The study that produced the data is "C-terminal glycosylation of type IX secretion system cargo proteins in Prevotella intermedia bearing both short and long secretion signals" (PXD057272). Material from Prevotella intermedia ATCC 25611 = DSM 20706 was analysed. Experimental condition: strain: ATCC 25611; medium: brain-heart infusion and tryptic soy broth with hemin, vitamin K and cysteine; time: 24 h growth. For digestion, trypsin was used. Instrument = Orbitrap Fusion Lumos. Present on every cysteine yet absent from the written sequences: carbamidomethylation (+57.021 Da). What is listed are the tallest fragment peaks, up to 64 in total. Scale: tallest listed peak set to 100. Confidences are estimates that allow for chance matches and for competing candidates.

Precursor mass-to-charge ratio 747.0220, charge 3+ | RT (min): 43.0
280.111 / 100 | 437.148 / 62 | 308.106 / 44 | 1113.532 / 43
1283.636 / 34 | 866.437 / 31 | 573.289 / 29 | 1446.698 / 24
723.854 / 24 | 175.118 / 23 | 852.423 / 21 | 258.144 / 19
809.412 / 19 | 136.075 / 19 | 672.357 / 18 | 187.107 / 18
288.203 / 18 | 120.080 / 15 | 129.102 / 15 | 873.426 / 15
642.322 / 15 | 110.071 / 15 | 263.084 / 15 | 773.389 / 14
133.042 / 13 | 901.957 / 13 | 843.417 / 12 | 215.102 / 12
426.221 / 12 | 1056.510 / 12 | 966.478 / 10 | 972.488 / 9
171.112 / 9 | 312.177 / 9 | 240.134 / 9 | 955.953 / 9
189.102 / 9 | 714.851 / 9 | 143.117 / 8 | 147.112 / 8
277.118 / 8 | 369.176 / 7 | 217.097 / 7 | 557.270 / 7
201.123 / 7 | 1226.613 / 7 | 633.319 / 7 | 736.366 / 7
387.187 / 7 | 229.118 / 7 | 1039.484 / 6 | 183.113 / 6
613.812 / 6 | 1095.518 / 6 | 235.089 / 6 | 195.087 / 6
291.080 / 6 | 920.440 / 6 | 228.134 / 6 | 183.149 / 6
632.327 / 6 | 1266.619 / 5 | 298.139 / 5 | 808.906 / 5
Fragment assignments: 110.07 = Imm-H, 120.08 = Imm-F, 133.04 = a1, 136.08 = Imm-Y, 143.12 = int. AV-CO, 171.11 = int. AV, 175.12 = y1, 187.11 = int. VS, 195.09 = int. GH, 201.12 = int. EV-CO, 228.13 = int. GLG, 229.12 = int. EV, 240.13 = int. VSA-H2O, 258.14 = int. VSA, 277.12 = int. FE, 280.11 = a2, 308.11 = b2, 312.18 = y2, 387.19 = int. EVSA, 426.22 = y3, 437.15 = b3, 557.27 = y9++, 573.29 = y4, 613.81 = y10++, 642.32 = y11++, 672.36 = y5, 723.85 = y12++, 773.39 = y13++, 808.91 = y14++, 809.41 = y6, 843.42 = y15-H2O++, 852.42 = y15++, 866.44 = y7, 901.96 = y16++, 966.48 = y17++, 1039.48 = y8-NH3, 1056.51 = y8, 1113.53 = y9, 1226.61 = y10, 1266.62 = y11-NH3, 1283.64 = y11, 1446.70 = y12
Leading candidate: CFEVSAVYGLGW[+3.9949]GHVFNHR [90%]
Modified residues: oxidation to kynurenine on W12; Elemental formula: C102H143N29O27S; Mass error: +0.6 ppm; Bonds covered: 17 of 18